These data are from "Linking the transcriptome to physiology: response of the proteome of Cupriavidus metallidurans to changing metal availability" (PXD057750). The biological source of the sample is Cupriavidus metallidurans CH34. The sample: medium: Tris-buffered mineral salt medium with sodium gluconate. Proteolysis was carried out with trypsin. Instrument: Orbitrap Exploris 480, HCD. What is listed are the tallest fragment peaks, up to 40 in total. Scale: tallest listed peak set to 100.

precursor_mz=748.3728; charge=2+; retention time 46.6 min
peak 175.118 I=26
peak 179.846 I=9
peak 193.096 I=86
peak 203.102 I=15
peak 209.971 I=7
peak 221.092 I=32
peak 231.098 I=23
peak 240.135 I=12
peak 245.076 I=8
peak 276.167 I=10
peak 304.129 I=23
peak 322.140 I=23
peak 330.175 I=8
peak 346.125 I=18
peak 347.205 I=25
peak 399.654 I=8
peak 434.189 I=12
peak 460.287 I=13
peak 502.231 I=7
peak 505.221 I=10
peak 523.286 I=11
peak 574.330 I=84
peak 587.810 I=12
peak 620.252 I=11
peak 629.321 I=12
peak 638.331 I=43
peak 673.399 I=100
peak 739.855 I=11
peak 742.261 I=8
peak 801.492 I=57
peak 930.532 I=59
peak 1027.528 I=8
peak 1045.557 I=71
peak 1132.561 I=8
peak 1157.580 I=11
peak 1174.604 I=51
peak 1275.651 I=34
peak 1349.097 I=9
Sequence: GYTEDEKVNIATR (very strong)
Mass error: -0.3 ppm
Protein match: Lon protease (lon, Q1LM64)
Protein's organism: Cupriavidus metallidurans
Measured neutral mass: 1494.731 Da
Specificity: one end was not made by the enzyme
Stretches of unproven order: G1-Y2
Fragment annotation:
peak 175.118 I=26 y1
peak 179.846 I=9 unassigned
peak 193.096 I=86 a2
peak 203.102 I=15 int(TE-CO)
peak 209.971 I=7 unassigned
peak 221.092 I=32 b2
peak 231.098 I=23 int(TE)
peak 240.135 I=12 unassigned
peak 245.076 I=8 int(ED)
peak 276.167 I=10 y2
peak 304.129 I=23 b3-H2O
peak 322.140 I=23 b3
peak 330.175 I=8 y3-NH3
peak 346.125 I=18 int(TED)
peak 347.205 I=25 y3
peak 399.654 I=8 unassigned
peak 434.189 I=12 unassigned
peak 460.287 I=13 y4
peak 502.231 I=7 unassigned
peak 505.221 I=10 unassigned
peak 523.286 I=11 y9(2+)
peak 574.330 I=84 y5
peak 587.810 I=12 y10(2+)
peak 620.252 I=11 unassigned
peak 629.321 I=12 y11-H2O(2+)
peak 638.331 I=43 y11(2+)
peak 673.399 I=100 y6
peak 739.855 I=11 prec-NH3(2+)
peak 742.261 I=8 unassigned
peak 801.492 I=57 y7
peak 930.532 I=59 y8
peak 1027.528 I=8 unassigned
peak 1045.557 I=71 y9
peak 1132.561 I=8 unassigned
peak 1157.580 I=11 y10-NH3
peak 1174.604 I=51 y10
peak 1275.651 I=34 y11
peak 1349.097 I=9 unassigned